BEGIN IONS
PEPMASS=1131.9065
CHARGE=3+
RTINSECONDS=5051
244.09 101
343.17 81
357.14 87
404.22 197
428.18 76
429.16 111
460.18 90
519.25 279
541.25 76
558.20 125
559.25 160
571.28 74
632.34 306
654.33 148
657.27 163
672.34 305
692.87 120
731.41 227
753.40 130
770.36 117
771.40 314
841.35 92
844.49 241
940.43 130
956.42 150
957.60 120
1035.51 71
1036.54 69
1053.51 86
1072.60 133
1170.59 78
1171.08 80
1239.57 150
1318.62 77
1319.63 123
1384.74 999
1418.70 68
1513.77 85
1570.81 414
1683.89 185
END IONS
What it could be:
1. TDWGVLVPSVPSEDEVLGEPSQDILVIDQTR (confident, 99%)
Mods: none | Mass error: -0.3 ppm | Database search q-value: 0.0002 | From protein: Versican core protein (VCAN, P13611) | Protein positions: 981-1011 | Observed mass: 3392.698 Da | Residues the ladder does not order: T1-G4, P8-V16, P20-Q22, D23-I24, Q29-R31
Fragment annotation:
343.17 internal-WGV
404.22 y3
428.18 internal-PSQD
429.16 internal-PSED
460.18 b4
519.25 y4
558.20 internal-PSEDE
559.25 b5
632.34 y5
654.33 b6-H2O
657.27 internal-PSEDEV
672.34 b6
692.87 y12(2+)
731.41 y6
753.40 b7-H2O
771.40 b7
844.49 y7
1036.54 b10-H2O
1072.60 y9
1384.74 y12
1513.77 y13
1570.81 y14
1683.89 y15

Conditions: The specimen is from Homo sapiens. Conditions of this sample: material: aortic valve leaflet; extract: 4 M guanidine hydrochloride extract (core matrisome), deglycosylated. Digestion enzyme: trypsin. How were the spectra acquired? On Q Exactive HF, using HCD.